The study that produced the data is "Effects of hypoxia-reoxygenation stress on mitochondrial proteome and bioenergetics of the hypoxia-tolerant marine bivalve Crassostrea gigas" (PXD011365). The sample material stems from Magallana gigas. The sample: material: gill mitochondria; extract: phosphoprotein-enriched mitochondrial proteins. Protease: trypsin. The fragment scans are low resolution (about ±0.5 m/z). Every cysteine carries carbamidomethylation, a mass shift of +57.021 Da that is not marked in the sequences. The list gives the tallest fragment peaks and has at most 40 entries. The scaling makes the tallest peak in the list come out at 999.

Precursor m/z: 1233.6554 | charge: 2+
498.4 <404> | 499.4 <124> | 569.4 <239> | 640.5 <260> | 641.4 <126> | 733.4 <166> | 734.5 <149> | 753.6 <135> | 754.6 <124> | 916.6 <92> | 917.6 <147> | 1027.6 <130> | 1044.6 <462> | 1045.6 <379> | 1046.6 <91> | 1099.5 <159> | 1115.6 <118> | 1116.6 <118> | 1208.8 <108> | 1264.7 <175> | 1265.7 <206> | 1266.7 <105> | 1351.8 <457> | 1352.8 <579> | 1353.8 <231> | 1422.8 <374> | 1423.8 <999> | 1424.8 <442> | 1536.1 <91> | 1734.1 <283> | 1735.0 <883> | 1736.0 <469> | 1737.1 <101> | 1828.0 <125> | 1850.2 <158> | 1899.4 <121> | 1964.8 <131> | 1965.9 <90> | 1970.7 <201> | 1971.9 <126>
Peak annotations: y4 at 498.4 | y4 isotope at 499.4 | y5 at 569.4 | y6 at 640.5 | y6 isotope at 641.4 | b7 at 733.4 | y7 at 753.6 | y8 at 916.6 | y10-NH3 or b10-NH3 at 1027.6 | b10 or y10 at 1044.6 | b11 at 1115.6 | y12 at 1264.7 | y13 at 1351.8 | y14 at 1422.8 | y17 at 1734.1
Leading candidate: IGVAYNDPTIASGYGAYIAAPLLR, 0.99
Modifications: none | Bonds covered: 9 of 23 | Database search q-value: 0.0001 | Precursor neutral mass: 2465.296 Da